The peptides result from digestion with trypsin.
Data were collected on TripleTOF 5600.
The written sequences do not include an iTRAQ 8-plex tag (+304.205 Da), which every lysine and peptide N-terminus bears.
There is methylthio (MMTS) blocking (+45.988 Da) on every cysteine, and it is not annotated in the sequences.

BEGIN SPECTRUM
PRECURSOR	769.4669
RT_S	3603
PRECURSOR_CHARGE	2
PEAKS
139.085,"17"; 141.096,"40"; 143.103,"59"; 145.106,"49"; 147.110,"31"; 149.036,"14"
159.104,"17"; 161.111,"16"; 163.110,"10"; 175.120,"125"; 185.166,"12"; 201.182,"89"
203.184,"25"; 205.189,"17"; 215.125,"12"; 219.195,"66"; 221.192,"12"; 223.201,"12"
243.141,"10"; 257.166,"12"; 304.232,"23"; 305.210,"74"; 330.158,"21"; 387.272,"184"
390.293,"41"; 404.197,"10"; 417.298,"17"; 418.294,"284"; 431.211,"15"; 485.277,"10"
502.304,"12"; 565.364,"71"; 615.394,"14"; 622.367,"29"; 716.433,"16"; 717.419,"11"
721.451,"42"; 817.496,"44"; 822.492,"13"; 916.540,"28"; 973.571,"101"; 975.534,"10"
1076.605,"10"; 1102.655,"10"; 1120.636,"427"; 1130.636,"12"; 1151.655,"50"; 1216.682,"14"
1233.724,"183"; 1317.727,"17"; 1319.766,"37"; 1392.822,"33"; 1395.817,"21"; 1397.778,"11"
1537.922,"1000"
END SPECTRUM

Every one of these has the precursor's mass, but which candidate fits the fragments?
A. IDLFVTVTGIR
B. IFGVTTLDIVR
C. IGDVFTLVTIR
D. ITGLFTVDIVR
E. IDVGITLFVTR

Best fit: B

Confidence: confident
Ions assigned: 175.120 = y1, 257.166 = y2-NH3, 387.272 = y3, 418.294 = b1, 431.211 = TTLD internal, 485.277 = y4-NH3, 502.304 = y4, 565.364 = b2, 615.394 = y5, 716.433 = y6, 721.451 = b4, 822.492 = b5, 916.540 = y8, 973.571 = y9, 1120.636 = y10, 1151.655 = b8, 1537.922 = parent